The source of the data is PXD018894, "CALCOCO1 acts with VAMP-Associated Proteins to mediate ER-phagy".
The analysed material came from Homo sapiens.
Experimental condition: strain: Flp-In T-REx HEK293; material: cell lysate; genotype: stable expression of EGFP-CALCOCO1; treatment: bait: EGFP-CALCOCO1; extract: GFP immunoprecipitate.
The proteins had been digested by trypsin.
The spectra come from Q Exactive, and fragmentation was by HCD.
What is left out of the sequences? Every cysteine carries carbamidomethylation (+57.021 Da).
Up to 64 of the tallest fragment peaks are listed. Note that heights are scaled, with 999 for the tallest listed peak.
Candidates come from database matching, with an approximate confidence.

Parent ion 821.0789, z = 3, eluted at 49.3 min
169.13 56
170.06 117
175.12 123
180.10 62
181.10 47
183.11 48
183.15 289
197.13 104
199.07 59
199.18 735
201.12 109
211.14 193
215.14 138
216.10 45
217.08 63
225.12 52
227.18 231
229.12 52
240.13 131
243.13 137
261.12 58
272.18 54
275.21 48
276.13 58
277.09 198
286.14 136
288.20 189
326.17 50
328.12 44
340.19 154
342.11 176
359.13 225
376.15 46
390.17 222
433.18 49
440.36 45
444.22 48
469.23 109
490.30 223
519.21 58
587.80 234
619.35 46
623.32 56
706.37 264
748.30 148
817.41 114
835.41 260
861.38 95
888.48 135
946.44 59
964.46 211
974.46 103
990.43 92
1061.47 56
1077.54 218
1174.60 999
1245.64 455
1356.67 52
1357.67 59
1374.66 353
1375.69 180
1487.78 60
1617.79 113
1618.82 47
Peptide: LLWGDIM(ox)ELEAPLEESESQKK, secure
PTMs: oxidation on M7 | Formula: C108H173N25O38S | Mass error: +2.2 ppm | Bond coverage: 12 of 20 | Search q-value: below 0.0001 | From protein: ATP-dependent RNA helicase DDX50 (DDX50, Q9BQ39) | Species: Homo sapiens | Precursor neutral mass: 2460.215 Da | Residues whose order the peaks leave open: W3-E8, S18-Q19
Marked peaks:
ion	m/z
y10	1174.60
a2	199.18
y11	1245.64
y12	1374.66
int(PL-CO)	183.15
y6	706.37
y7	835.41
y10++	587.80
b2	227.18
int(WGD)	359.13
y4	490.30
int(IM(ox)E)	390.17
y9	1077.54
y8	964.46
int(M(ox)E)	277.09
int(PL)	211.14
int(PLE)	340.19
int(EL-CO)	215.14
int(EL)	243.13
int(GDI)	286.14
y7-H2O	817.41
int(PLEE)	469.23
int(DI-CO)	201.12
b8	974.46
int(ES)	217.08
y13	1487.78
int(ES-H2O)	199.07
y12-NH3	1357.67
y8-H2O	946.44
int(IM(ox))	261.12
int(M(ox)ELE)	519.21
y11++	623.32
int(EL-H2O)	225.12
y12-H2O	1356.67
int(DI)	229.12
int(GDIM(ox))	433.18
y2	275.21
y5	619.35
int(DIM(ox))	376.15
int(SQ)	216.10